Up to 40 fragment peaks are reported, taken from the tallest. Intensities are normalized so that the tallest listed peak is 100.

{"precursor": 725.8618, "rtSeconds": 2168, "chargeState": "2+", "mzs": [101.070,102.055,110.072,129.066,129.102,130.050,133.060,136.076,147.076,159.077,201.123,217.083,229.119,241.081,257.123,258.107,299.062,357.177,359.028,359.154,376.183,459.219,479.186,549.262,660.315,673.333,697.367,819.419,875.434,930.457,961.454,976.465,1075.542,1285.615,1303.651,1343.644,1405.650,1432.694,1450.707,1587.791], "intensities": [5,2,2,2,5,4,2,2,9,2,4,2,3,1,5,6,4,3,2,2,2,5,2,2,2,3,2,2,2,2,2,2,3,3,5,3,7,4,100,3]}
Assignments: 147.076 is y1, 258.107 is y2-NH3, 101.070 is immonium Q, 257.123 is y2-H2O, 130.050 is y1-NH3, 201.123 is a2, 357.177 is b3, 229.119 is b2, 1075.542 is b9, 102.055 is immonium E, 819.419 is y7, 376.183 is y3, 930.457 is y8-NH3, 359.154 is y3-NH3, 976.465 is b8, 129.066 is y1-H2O
Putative peptide: VEQFQKTDVTQQ
Confidence: 99%
Modified residues: none
Molecular formula: C62H99N17O23
Mass error: -0.6 ppm
Intensity explained: 25%
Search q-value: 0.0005
Protein match: Apolipoprotein A-IV (Apoa4, P06728)
Taxon: Mus musculus

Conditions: The sample material stems from Mus musculus. The workflow contained no protease digestion step. Spectra were acquired on Q Exactive.